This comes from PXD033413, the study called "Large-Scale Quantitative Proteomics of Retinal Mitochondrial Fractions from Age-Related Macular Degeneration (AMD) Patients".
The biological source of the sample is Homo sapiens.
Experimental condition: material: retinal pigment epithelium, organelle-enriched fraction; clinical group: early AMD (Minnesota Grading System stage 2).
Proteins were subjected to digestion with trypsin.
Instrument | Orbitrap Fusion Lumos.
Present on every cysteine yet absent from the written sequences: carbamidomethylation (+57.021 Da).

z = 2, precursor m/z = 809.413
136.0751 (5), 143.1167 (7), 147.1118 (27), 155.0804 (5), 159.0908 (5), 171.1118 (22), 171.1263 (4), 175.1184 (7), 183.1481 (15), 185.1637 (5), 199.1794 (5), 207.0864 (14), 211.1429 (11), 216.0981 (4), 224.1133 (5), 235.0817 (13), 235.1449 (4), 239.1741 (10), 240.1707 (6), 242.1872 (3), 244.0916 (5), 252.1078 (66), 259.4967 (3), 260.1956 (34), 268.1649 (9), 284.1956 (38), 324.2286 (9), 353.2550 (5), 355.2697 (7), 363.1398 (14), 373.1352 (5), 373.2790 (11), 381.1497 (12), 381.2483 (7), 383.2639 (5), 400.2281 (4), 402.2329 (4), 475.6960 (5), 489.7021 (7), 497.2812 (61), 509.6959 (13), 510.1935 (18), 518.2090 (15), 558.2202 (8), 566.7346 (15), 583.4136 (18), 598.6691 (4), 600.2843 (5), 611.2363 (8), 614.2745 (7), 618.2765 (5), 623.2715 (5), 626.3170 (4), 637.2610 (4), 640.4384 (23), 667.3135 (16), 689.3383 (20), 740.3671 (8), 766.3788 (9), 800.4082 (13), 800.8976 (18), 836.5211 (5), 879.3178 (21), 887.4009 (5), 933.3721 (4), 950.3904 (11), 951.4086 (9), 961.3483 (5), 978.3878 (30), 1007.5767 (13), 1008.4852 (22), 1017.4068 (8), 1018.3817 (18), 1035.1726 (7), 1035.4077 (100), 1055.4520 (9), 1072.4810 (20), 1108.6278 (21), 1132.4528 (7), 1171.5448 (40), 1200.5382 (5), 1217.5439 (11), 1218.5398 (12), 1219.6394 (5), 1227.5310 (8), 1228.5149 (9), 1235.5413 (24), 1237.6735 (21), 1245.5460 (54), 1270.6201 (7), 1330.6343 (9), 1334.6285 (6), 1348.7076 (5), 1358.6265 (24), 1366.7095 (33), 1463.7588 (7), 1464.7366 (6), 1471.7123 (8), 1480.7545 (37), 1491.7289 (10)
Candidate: HNEETGD(-h2o)NVGPLIIK
Confidence: 0.85
Alternative assignments: other (0.15)
PTMs: dehydration on D7 | Chemical formula: C70H112N20O24 | Bond coverage: 12 of 14 | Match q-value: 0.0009 | Protein's organism: Homo sapiens | Precursor neutral mass: 1616.811 Da | Residues whose order the peaks leave open: G6-N8
Fragment assignments:
- y1, 147.1118
- internal-GP, 155.0804
- internal-PL-CO, 183.1481
- internal-PL, 211.1429
- internal-NE-CO, 216.0981
- a2, 224.1133
- b2-NH3, 235.0817
- y2-H2O, 242.1872
- internal-NE, 244.0916
- b2, 252.1078
- y2, 260.1956
- internal-GPL, 268.1649
- internal-PLI, 324.2286
- y3-H2O, 355.2697
- b3-H2O, 363.1398
- internal-NEE, 373.1352
- y3, 373.2790
- b3, 381.1497
- internal-GPLI, 381.2483
- b9++, 489.7021
- b10-NH3++, 509.6959
- b4, 510.1935
- b10++, 518.2090
- b11-NH3++, 558.2202
- b11++, 566.7346
- y5, 583.4136
- b5, 611.2363
- b12-H2O++, 614.2745
- b12++, 623.2715
- y6, 640.4384
- parent-H2O++, 800.4082
- parent-NH3++, 800.8976
- y8-NH3, 836.5211
- b8, 879.3178
- a9, 950.3904
- b9-NH3, 961.3483
- b9, 978.3878
- y10, 1007.5767
- b10-H2O, 1017.4068
- b10-NH3, 1018.3817
- b10, 1035.4077
- y11, 1108.6278
- b11, 1132.4528
- a12, 1217.5439
- a12 M+1, 1218.5398
- b12-H2O, 1227.5310
- b12-NH3, 1228.5149
- y12, 1237.6735
- b12, 1245.5460
- a13, 1330.6343
- y13-H2O, 1348.7076
- b13, 1358.6265
- y13, 1366.7095
- b14, 1471.7123
- y14, 1480.7545